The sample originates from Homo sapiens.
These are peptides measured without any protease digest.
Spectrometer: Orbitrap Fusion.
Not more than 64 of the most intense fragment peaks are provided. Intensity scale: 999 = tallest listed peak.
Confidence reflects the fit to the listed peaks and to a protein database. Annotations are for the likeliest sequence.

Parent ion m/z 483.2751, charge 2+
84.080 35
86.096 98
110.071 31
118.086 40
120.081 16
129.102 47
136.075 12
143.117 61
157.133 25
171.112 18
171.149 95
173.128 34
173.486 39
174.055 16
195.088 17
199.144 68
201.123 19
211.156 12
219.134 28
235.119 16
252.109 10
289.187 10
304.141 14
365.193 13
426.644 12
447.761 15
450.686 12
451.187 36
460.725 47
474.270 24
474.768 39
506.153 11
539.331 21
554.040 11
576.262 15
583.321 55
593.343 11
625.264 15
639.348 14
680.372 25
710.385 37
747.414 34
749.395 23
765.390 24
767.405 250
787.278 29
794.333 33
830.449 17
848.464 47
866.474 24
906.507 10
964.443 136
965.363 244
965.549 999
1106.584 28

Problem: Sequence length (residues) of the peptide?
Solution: 10 residues long.

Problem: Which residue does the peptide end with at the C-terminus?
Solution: V, that is, valine.

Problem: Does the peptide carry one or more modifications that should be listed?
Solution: No.

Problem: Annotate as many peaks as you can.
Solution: y1+ at 118.086; y2+ at 219.134; y6+ at 583.321; y7+ at 680.372; y8+ at 767.405; y9+ at 866.474; b2+ at 199.144; b8+ at 747.414; b9+ at 848.464; y2-H2O+ at 201.123; y8-H2O+ at 749.395; b9-H2O+ at 830.449; a2+ at 171.149; parent-H2O++ at 474.270; internal HGG at 252.109; internal HGGL at 365.193; imm. L/I at 86.096; imm. H at 110.071

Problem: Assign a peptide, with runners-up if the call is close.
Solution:
1) VVSPHGGLTV	99%